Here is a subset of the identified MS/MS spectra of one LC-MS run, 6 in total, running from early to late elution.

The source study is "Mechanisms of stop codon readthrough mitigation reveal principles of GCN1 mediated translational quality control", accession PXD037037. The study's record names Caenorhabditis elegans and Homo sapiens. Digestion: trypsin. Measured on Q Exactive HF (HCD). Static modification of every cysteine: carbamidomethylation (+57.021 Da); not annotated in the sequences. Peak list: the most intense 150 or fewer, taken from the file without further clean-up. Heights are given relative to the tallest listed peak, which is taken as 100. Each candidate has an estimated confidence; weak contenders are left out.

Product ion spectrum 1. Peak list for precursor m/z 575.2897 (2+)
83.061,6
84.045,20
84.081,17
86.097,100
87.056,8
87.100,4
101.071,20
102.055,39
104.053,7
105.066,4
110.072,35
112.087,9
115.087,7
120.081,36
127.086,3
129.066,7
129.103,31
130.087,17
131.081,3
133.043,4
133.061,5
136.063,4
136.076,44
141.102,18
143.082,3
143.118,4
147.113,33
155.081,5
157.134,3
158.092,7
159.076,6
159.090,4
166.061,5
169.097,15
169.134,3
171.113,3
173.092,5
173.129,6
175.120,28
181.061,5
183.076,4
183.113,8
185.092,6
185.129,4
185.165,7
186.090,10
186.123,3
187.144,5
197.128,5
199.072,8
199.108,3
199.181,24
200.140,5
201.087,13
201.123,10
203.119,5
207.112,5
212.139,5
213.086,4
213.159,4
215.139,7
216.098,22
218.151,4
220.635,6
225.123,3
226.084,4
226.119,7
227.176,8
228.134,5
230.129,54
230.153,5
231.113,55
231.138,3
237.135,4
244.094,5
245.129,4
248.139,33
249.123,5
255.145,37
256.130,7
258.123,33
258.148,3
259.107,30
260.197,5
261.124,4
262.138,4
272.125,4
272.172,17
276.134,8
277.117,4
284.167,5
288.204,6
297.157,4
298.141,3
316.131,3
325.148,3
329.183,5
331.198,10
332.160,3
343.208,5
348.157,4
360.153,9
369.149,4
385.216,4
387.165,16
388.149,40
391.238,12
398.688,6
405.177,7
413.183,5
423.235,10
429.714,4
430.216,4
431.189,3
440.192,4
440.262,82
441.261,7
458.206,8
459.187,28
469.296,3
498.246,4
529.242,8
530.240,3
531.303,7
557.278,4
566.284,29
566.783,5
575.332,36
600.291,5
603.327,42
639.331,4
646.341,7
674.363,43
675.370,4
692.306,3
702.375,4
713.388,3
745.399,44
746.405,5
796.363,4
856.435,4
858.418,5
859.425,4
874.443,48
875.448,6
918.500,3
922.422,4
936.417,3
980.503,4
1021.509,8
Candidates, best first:
#1 QFEAAYPAPR - very strong, 99%
From protein: Piezo-type mechanosensitive ion channel component 1 (pezo-1, A0A061ACU2)
Fragment annotation: imm(E-H2O) (84.05), a(1)+ (101.07), imm(E) (102.06), imm(R-NH3) (112.09), AA-CO internal (115.09), imm(F) (120.08), imm(Y) (136.08), PA-CO internal (141.10), AA internal (143.08), y(1)-NH3+ (158.09), PA internal (169.10), EA-CO internal (173.09), y(1)+ (175.12), EA-H2O internal (183.08), EA internal (201.09), a(2)+ (248.14), FE-CO internal (249.12), y(2)-NH3+ (255.15), b(2)-H2O+ (258.12), b(2)-NH3+ (259.11), YP internal (261.12), EAA internal (272.13), y(2)+ (272.17), b(2)+ (276.13), FE internal (277.12), AYP internal (332.16), y(3)+ (343.21), FEA internal (348.16), b(3)-H2O+ (387.17), b(3)-NH3+ (388.15), b(3)+ (405.18), y(4)-NH3+ (423.24), y(4)+ (440.26), b(4)-H2O+ (458.21), b(4)-NH3+ (459.19), b(5)-H2O+ (529.24), b(5)-H2O+ iso1 (530.24), precursor-H2O++ (566.28), precursor-H2O++ iso1 (566.78), y(5)+ (603.33), y(6)+ (674.36), y(6)+ iso1 (675.37), b(6)-H2O+ (692.31), y(7)+ (745.40), y(7)+ iso1 (746.41), y(8)-H2O+ (856.44), y(8)+ (874.44), y(8)+ iso1 (875.45), y(9)+ (1021.51)

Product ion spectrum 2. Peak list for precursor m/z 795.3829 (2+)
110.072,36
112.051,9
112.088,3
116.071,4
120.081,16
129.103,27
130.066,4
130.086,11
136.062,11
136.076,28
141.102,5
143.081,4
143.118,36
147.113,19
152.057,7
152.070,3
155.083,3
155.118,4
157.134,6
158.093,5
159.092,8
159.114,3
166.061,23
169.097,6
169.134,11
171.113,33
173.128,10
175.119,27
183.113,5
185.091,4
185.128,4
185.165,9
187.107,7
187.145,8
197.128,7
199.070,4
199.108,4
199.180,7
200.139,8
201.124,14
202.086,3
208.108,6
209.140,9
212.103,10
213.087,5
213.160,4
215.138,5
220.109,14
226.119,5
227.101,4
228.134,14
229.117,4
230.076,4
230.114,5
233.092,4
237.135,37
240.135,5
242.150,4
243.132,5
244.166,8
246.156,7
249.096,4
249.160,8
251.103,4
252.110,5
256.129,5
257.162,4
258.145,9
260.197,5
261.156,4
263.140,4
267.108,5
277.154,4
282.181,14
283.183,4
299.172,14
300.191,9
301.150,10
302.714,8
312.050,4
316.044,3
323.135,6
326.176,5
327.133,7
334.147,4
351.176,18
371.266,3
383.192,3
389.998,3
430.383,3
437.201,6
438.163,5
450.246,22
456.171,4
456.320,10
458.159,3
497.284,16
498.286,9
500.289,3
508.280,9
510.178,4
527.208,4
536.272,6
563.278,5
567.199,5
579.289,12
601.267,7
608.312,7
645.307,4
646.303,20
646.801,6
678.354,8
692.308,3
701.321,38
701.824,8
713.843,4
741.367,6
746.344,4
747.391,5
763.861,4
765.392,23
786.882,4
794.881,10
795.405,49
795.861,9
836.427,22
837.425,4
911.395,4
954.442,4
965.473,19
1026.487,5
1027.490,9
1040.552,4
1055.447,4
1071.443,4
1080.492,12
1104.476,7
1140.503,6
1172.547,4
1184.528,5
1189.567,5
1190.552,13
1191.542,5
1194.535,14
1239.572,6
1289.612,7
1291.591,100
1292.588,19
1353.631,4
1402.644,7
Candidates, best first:
#1 VHNVADAQM[+15.9949]FWQK - very strong, 99%
From protein: Eukaryotic translation initiation factor 3 subunit B (eif-3.B, Q9XWI6)
Fragment annotation: imm(H) (110.07), imm(F) (120.08), y(1)-H2O+ (129.10), y(1)-NH3+ (130.09), y(1)+ (147.11), imm(W) (159.09), a(2)+ (209.14), b(2)+ (237.14), y(2)-H2O+ (257.16), y(2)-NH3+ (258.15), b(3)-NH3+ (334.15), b(3)+ (351.18), b(4)+ (450.25), y(4)+ (608.31), y(7)+ (954.44), y(9)+ (1140.50), y(10)+ (1239.57), y(11)+ (1353.63)

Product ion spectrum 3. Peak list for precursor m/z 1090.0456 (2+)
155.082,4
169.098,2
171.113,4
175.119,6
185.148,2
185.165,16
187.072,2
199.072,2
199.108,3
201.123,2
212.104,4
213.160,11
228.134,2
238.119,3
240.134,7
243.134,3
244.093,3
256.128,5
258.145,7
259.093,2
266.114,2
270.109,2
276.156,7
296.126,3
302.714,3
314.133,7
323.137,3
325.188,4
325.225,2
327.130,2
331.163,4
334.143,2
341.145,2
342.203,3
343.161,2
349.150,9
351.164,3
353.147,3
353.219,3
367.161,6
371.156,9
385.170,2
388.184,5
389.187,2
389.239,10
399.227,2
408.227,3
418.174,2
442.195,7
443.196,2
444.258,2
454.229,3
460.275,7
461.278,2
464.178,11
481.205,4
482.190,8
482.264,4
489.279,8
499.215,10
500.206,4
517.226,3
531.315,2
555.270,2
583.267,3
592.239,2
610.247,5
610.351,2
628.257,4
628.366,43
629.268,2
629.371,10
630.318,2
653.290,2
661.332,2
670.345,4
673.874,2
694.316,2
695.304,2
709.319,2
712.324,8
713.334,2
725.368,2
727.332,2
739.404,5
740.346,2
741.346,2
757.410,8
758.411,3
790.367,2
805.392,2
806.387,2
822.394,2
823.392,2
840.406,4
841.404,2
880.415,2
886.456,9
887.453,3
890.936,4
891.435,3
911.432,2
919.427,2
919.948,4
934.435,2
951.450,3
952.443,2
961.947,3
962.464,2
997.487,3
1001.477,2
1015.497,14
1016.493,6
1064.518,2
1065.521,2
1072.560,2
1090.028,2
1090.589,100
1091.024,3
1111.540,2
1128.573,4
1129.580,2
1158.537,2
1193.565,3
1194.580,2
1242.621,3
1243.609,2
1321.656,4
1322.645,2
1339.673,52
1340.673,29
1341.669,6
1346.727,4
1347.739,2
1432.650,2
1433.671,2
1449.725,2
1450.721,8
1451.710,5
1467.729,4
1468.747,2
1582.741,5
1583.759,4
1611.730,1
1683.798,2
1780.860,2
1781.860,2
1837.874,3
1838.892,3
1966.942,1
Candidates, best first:
#1 VIEGPTDQPNIEEEPAALEK - very strong, 99%
From protein: Tyramine beta-hydroxylase (tbh-1, Q9XTQ6)
Fragment annotation: GP internal (155.08), PA internal (169.10), PT-CO internal (171.11), a(2)+ (185.17), EG internal (187.07), PT internal (199.11), PN internal (212.10), b(2)+ (213.16), NI internal (228.13), GPT-H2O internal (238.12), PAA internal (240.13), IE internal (243.13), DQ internal (244.09), GPT internal (256.13), y(2)-H2O+ (258.15), EE internal (259.09), y(2)+ (276.16), PTD-H2O internal (296.13), PTD internal (314.13), PNI internal (325.19), DQP internal (341.15), b(3)+ (342.20), PAAL internal (353.22), GPTD internal (371.16), EGPT internal (385.17), y(3)+ (389.24), b(4)+ (399.23), PTDQ internal (442.20), PTDQ internal iso1 (443.20), PNIE internal (454.23), y(4)+ (460.28), y(4)+ iso1 (461.28), PAALE internal (482.26), y(5)+ (531.32), y(6)-H2O+ (610.35), y(6)+ (628.37), y(6)+ iso1 (629.37), PTDQPN internal (653.29), y(12)-H2O++ (661.33), y(12)++ (670.35), y(13)-H2O++ (725.37), y(7)-H2O+ (739.40), y(7)+ (757.41), y(7)+ iso1 (758.41), b(8)-H2O+ (822.39), b(8)-H2O+ iso1 (823.39), b(8)+ (840.41), b(8)+ iso1 (841.40), y(8)+ (886.46), y(8)+ iso1 (887.45), y(16)++ (890.94), y(16)++ iso1 (891.44), y(9)-H2O+ (997.49), y(9)+ (1015.50), y(9)+ iso1 (1016.49), y(10)-NH3+ (1111.54), y(10)+ (1128.57), y(10)+ iso1 (1129.58), y(11)+ (1242.62), y(12)-H2O+ (1321.66), y(12)+ (1339.67), y(12)+ iso1 (1340.67), y(12)+ iso2 (1341.67), y(13)-H2O+ (1449.73), y(13)-NH3+ (1450.72), y(13)+ (1467.73), y(14)+ (1582.74), y(15)+ (1683.80), y(16)+ (1780.86), y(16)+ iso1 (1781.86), y(17)+ (1837.87), y(17)+ iso1 (1838.89), y(18)+ (1966.94)

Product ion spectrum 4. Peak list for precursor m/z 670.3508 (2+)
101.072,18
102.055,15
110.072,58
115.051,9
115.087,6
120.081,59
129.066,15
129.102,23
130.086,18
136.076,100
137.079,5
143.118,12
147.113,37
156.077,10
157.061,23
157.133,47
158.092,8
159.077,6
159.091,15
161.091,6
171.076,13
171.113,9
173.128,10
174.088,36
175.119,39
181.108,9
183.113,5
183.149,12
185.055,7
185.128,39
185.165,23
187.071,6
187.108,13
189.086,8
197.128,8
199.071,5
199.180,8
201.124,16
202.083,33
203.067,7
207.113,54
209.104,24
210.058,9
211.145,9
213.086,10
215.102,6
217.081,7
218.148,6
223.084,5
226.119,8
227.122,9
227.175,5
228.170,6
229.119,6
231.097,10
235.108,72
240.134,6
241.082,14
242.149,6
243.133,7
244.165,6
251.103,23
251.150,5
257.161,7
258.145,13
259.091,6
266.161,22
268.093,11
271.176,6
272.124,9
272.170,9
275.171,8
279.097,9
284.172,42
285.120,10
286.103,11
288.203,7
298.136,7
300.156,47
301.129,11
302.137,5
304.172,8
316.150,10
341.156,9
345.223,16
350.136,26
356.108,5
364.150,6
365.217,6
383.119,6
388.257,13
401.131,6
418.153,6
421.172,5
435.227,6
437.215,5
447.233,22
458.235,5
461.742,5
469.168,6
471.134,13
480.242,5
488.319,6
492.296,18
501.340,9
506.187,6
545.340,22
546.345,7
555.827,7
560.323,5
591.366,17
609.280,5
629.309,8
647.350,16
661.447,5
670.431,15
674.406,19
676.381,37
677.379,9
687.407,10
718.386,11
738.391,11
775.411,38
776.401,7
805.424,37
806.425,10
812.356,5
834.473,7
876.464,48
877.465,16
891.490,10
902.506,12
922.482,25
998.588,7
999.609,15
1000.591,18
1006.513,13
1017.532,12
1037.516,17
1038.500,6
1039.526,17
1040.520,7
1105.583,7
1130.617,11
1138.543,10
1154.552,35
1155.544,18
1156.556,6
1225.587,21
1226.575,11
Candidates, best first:
#1 YAVDGFGEILQK - very strong, 99%
From protein: Serpentine Receptor, class T (CELE_F29B9.8, Q9GYI7)
Fragment annotation: imm(Q) (101.07), imm(E) (102.06), imm(F) (120.08), y(1)-H2O+ (129.10), y(1)-NH3+ (130.09), imm(Y) (136.08), imm(Y) iso1 (137.08), y(1)+ (147.11), a(2)+ (207.11), b(2)+ (235.11), y(2)-H2O+ (257.16), y(2)-NH3+ (258.15), VDG internal (272.12), y(2)+ (275.17), GEI internal (300.16), y(3)+ (388.26), y(4)+ (501.34), y(6)+ (687.41), y(7)+ (834.47), y(8)+ (891.49), y(9)+ (1006.51), y(10)+ (1105.58)

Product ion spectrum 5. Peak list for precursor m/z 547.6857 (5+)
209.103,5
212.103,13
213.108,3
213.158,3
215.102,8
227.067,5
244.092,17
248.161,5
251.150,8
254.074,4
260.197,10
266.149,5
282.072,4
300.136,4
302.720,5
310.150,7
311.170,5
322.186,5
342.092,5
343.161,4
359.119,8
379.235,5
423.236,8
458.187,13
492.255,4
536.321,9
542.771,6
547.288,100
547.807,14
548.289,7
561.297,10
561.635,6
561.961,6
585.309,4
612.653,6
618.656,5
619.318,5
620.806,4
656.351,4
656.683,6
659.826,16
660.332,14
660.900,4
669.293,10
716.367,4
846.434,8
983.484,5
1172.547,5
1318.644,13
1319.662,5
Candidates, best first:
#1 VDQDPNVITAHLIPHTHDDLGWIK - very strong, 99%
From protein: Alpha-mannosidase (aman-1, Q20829)
Fragment annotation: AH internal (209.10), PN internal (212.10), PN internal iso1 (213.11), VI internal (213.16), b(2)+ (215.10), DQ internal (244.09), HL internal (251.15), y(2)+ (260.20), TAH internal (310.15), PNV internal (311.17), AHL internal (322.19), b(3)+ (343.16), DQD internal (359.12), ITAH internal (423.24), b(4)+ (458.19), y(8)++ (492.26), y(9)++ (542.77), y(14)+++ (561.30), y(14)+++ iso1 (561.64), y(16)+++ (618.66), y(17)+++ (656.35), y(17)+++ iso1 (656.68), y(11)++ (659.83), y(11)++ iso1 (660.33), b(6)+ (669.29), y(12)++ (716.37), y(7)+ (846.43), y(8)+ (983.48), b(11)-H2O+ (1172.55), y(11)+ (1318.64)

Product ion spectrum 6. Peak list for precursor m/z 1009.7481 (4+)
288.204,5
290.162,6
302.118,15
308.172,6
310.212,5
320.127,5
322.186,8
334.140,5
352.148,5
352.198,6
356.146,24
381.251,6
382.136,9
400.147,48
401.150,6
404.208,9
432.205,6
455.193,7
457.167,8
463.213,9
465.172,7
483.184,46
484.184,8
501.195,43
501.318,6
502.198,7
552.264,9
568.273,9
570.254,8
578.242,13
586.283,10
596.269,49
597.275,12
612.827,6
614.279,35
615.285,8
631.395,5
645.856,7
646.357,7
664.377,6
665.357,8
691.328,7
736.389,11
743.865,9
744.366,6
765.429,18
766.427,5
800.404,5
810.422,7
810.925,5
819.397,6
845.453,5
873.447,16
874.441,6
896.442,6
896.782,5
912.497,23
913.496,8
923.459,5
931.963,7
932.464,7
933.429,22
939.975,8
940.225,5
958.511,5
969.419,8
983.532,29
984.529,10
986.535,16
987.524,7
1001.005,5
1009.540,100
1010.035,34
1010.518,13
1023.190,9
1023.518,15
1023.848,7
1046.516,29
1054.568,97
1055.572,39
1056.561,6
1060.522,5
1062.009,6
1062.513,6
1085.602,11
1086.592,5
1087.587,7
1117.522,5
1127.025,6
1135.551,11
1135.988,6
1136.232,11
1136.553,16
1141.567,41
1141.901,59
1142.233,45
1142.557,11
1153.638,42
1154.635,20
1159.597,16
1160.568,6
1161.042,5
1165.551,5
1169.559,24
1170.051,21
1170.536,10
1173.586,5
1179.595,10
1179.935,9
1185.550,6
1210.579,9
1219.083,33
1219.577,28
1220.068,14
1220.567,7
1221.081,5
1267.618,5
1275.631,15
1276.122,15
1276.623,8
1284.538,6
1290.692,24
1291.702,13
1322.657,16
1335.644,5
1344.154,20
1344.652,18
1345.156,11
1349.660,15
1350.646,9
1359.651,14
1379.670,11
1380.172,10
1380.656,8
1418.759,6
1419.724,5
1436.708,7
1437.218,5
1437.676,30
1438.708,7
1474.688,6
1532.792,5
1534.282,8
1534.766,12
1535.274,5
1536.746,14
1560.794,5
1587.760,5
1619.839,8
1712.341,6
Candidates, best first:
#1 MMHTIPEEPVLAHIVSQMENESNQHVAAFTYNVLR - very strong, 99%
Fragment annotation: y(2)+ (288.20), HVA internal (308.17), PVL internal (310.21), LAH internal (322.19), HTI internal (352.20), PEE internal (356.15), PVLA internal (381.25), b(3)-H2O+ (382.14), b(3)+ (400.15), b(3)+ iso1 (401.15), b(4)-H2O+ (483.18), b(4)-H2O+ iso1 (484.18), b(4)+ (501.20), y(4)+ (501.32), b(4)+ iso1 (502.20), PEEPV internal (552.26), a(5)+ (586.28), b(5)-H2O+ (596.27), b(5)-H2O+ iso1 (597.28), b(5)+ (614.28), b(5)+ iso1 (615.29), PVLAHI internal (631.40), y(11)++ (645.86), y(11)++ iso1 (646.36), y(5)+ (664.38), PEEPVL internal (665.36), b(13)++ (743.87), b(13)++ iso1 (744.37), y(6)+ (765.43), y(6)+ iso1 (766.43), b(14)++ (800.40), y(14)++ (810.42), y(14)++ iso1 (810.93), y(23)+++ (896.44), y(23)+++ iso1 (896.78), y(7)+ (912.50), y(7)+ iso1 (913.50), y(16)-NH3++ (923.46), y(16)++ (931.96), y(16)++ iso1 (932.46), b(8)+ (969.42), y(8)+ (983.53), y(8)+ iso1 (984.53), y(27)+++ (1023.19), y(27)+++ iso1 (1023.52), y(27)+++ iso2 (1023.85), y(9)+ (1054.57), y(9)+ iso1 (1055.57), y(18)++ (1062.01), y(18)++ iso1 (1062.51), y(19)-NH3++ (1117.52), b(20)-H2O++ (1135.55), y(30)+++ (1141.57), y(30)+++ iso1 (1141.90), y(30)+++ iso2 (1142.23), y(10)+ (1153.64), y(10)+ iso1 (1154.64), y(20)-NH3++ (1161.04), b(10)+ (1165.55), y(20)++ (1169.56), y(20)++ iso1 (1170.05), y(21)-NH3++ (1210.58), y(21)++ (1219.08), y(21)++ iso1 (1219.58), y(21)++ iso2 (1220.07), y(21)++ iso3 (1220.57), y(22)++ (1275.63), y(22)++ iso1 (1276.12), y(22)++ iso2 (1276.62), y(11)+ (1290.69), y(11)+ iso1 (1291.70), y(23)-NH3++ (1335.64), y(23)++ (1344.15), y(23)++ iso1 (1344.65), y(23)++ iso2 (1345.16), b(12)+ (1349.66), y(24)++ (1379.67), y(24)++ iso1 (1380.17), y(12)+ (1418.76), y(13)+ (1532.79), y(27)++ (1534.28), y(14)+ (1619.84)